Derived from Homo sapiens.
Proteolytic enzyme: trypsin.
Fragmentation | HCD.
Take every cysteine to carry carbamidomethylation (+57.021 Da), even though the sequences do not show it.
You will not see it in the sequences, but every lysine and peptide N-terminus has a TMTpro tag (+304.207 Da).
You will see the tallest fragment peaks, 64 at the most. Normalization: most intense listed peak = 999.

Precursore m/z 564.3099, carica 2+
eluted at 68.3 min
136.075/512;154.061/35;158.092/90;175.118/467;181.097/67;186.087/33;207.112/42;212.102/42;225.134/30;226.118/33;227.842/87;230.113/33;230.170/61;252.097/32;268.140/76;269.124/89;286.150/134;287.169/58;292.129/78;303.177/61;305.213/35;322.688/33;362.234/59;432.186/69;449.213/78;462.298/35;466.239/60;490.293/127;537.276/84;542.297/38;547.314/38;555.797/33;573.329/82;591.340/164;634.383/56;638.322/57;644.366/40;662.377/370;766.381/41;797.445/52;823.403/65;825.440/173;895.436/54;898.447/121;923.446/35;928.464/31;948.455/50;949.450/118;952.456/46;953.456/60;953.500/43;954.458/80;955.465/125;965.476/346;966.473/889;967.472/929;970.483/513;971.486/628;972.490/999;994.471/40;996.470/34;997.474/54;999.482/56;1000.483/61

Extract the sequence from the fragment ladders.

Converting the precursor at m/z 564.3099 (2+) to neutral mass gives 1126.605 Da.

y ladder as read from the C-terminus, with water plus a proton (19.018) as the base:
y1 175.118: +156.100 = R
y2 303.177: +128.059 = Q
y3 466.239: +163.062 = Y
y4 537.276: +71.037 = A
y5 638.322: +101.046 = T
y6 766.381: +128.059 = Q
Taking the last y ion from MH+ leaves 361.23 = G with the terminal +304.21

b series, reading in from the N-terminus, initial value a proton (1.007):
b1 362.234: +361.227 = G with the terminal +304.21
b2 490.293: +128.059 = Q
b3 591.340: +101.047 = T
b4 662.377: +71.037 = A
b5 825.440: +163.063 = Y
b6 953.500: +128.060 = Q
Beyond the last b ion, up to the whole peptide (MH+, less water): 156.10 = R

The matching sequence is GQTAYQR, which has a calculated mass of 1126.606 Da.

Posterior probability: 99%
Peaks accounted for: 136.075 [imm. Y] | 158.092 [y1-NH3] | 175.118 [y1] | 286.150 [y2-NH3] | 303.177 [y2] | 305.213 [whole tag] | 362.234 [b1] | 449.213 [y3-NH3] | 462.298 [a2] | 466.239 [y3] | 490.293 [b2] | 537.276 [y4] | 555.797 [precursor-NH3++] | 573.329 [b3-H2O] | 591.340 [b3] | 634.383 [a4] | 638.322 [y5] | 644.366 [b4-H2O] | 662.377 [b4] | 766.381 [y6] | 797.445 [a5] | 825.440 [b5] | 953.500 [b6]